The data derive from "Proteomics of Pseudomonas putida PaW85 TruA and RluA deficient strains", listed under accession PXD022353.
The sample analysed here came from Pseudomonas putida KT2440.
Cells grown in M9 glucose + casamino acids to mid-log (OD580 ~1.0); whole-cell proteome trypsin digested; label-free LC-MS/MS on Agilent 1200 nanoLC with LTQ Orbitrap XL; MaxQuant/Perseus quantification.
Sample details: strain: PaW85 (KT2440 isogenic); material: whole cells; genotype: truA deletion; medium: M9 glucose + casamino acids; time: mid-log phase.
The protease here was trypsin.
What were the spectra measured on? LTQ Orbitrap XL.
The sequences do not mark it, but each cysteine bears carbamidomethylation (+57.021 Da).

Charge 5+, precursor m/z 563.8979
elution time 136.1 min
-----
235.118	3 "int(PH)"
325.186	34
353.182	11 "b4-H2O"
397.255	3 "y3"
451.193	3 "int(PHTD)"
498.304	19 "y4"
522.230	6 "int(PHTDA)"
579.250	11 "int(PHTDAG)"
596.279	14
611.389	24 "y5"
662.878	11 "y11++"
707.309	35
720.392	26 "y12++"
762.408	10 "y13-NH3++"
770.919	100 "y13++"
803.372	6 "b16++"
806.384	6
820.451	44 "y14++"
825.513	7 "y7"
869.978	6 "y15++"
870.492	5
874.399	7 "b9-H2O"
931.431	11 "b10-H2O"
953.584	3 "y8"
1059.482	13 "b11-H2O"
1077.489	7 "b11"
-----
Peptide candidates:
  EAGLPHTDAGQVVTDNEKQTLLTHLK: fairly confident
Error: +0.7 ppm
Matched intensity: 78%
Bond coverage: 11 of 25
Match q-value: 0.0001
Protein match: Translation initiation factor IF-2 (infB, Q88DV7)
Position in protein: 26-51
Organism: Pseudomonas putida
Residues the ladder does not order: E1-Q11, E17-K18, T20-L21, H24-K26